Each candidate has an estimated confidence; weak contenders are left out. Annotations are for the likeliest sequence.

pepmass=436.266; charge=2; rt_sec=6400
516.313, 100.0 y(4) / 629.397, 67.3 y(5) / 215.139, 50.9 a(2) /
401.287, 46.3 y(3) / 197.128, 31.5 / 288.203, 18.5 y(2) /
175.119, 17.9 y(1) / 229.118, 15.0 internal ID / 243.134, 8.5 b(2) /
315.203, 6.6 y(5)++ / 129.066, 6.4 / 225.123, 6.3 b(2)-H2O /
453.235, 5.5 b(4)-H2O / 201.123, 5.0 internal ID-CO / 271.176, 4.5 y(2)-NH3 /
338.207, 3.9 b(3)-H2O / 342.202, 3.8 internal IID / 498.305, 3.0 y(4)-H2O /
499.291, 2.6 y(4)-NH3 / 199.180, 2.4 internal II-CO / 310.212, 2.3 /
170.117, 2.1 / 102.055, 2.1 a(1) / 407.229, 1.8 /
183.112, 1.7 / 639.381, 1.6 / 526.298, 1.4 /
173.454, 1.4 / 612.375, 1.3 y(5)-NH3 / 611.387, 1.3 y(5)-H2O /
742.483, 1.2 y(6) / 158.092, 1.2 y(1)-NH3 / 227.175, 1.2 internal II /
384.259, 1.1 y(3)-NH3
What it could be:
1. EIIDLLR (prob. 0.98)
Modified residues: none
Theoretical neutral mass: 870.5175 Da
Share of listed intensity explained: 88%
Bond coverage: 6 of 6
Neutral mass: 870.517 Da

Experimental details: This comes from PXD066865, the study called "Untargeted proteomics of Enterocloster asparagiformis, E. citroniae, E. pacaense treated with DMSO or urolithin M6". Recorded for this sample: material: cell lysate; treatment: vehicle (DMSO); time: 4 h. Digestion: trypsin. The mass spectrometer used for acquisition was Orbitrap Fusion.